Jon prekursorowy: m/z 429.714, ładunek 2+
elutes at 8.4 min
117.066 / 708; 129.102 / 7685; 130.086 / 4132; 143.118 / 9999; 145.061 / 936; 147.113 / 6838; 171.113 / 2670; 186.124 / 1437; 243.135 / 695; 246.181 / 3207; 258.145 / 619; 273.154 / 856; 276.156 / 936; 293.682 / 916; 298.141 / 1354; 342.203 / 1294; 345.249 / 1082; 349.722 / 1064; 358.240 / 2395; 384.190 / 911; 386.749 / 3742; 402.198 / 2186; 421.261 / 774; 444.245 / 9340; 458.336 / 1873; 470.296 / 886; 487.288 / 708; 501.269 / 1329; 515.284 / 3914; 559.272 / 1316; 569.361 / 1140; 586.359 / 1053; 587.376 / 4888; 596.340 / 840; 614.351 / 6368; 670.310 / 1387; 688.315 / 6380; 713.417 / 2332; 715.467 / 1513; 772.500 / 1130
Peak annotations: 129.102 (y1-18) | 130.086 (y1-17) | 143.118 (a2) | 147.113 (y1) | 171.113 (b2) | 258.145 (y2-18) | 276.156 (y2) | 298.141 (internal PAE) | 444.245 (y4) | 559.272 (y5) | 670.310 (y6-18) | 688.315 (y6)
Ranked matches:
1. AVEDPAEK, near certain
Explained intensity: 51%
Backbone bonds with an ion: 5 of 7
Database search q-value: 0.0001
Protein: Carboxyl transferase (Amuc_0201, B2UM96)
Residues: 450-457
Stretches of unproven order: A1-V2, P5-A6
Likely co-fragmented peptide: SGKEIVVK, 2+, precursor 430.27. Ions: 145.061 (b2) | 246.181 (y2) | 273.154 (b3) | 345.249 (y3) | 402.198 (b4) | 458.336 (y4) | 515.284 (b5) | 587.376 (y5) | 614.351 (b6) | 713.417 (b7) | 715.467 (y6)

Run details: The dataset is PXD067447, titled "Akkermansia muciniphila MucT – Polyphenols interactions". The biological material was derived from Akkermansia muciniphila ATCC BAA-835. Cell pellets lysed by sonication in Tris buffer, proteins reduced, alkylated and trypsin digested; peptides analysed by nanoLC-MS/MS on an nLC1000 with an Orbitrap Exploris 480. The sample: strain: MucT (ATCC BAA-835); material: cells; medium: basal medium; treatment: vehicle control; time: 21 h. Proteolytic enzyme: trypsin. Recorded with HCD fragmentation (instrument: Orbitrap Exploris 480).